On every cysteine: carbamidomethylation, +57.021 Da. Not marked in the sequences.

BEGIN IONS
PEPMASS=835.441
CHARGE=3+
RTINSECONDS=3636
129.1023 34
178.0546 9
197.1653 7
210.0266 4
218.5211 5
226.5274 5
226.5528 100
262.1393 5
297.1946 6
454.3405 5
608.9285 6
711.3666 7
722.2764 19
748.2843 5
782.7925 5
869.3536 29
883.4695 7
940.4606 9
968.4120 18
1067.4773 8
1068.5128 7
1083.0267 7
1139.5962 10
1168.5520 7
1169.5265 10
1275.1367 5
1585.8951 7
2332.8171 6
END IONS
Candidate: KVIITAPAKGEDITVVFGCNEDK
Confidence in the match: good
Modified residues: only the fixed ones
Bonds covered: 7 of 22
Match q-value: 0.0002
Species: Fervidobacterium gondwanense
Neutral mass: 2503.301 Da
Residues the ladder does not order: K1-I4, T5-I13, G18-E21, D22-K23
Annotation: 129.10 is y1-H2O; 262.14 is y2; 454.34 is b4; 722.28 is y6; 869.35 is y7; 968.41 is y8; 1067.48 is y9; 1168.55 is y10

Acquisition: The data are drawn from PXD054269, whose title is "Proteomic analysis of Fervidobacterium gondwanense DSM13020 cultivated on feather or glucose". The sample was obtained from Fervidobacterium gondwanense DSM 13020. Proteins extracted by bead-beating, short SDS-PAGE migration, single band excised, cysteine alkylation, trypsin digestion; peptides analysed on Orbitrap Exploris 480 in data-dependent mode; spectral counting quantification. Conditions of this sample: strain: DSM 13020; genome: CP126501. Protease used: trypsin. Acquisition was done on Orbitrap Exploris 480.